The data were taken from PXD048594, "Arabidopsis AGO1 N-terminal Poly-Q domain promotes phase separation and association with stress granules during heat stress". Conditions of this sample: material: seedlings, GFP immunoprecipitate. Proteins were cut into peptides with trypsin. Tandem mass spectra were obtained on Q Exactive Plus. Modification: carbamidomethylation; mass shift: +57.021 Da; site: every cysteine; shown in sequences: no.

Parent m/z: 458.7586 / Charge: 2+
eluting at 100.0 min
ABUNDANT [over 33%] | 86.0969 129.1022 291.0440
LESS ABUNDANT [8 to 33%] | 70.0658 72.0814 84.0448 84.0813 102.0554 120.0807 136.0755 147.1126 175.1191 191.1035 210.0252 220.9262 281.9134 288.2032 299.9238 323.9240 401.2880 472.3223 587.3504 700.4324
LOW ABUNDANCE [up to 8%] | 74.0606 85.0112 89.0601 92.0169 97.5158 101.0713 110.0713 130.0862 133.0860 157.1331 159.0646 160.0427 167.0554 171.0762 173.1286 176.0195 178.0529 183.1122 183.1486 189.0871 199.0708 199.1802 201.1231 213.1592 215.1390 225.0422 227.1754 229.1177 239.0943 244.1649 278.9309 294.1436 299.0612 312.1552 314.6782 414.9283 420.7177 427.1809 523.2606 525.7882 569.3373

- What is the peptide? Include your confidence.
  ESLDALLR (prob. 0.99)

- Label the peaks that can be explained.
  m/z 84.0448: immonium E-H2O
m/z 86.0969: immonium L/I
m/z 102.0554: a1
m/z 175.1191: y1
m/z 189.0871: a2
m/z 199.0708: b2-H2O
m/z 288.2032: y2
m/z 312.1552: b3-H2O
m/z 401.2880: y3
m/z 427.1809: b4-H2O
m/z 472.3223: y4
m/z 569.3373: y5-H2O
m/z 587.3504: y5
m/z 700.4324: y6

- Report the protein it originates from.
  Protein STABILIZED1 (STA1, Q9ZT71), residues 676 to 683; number of other genes with the same peptide: 3.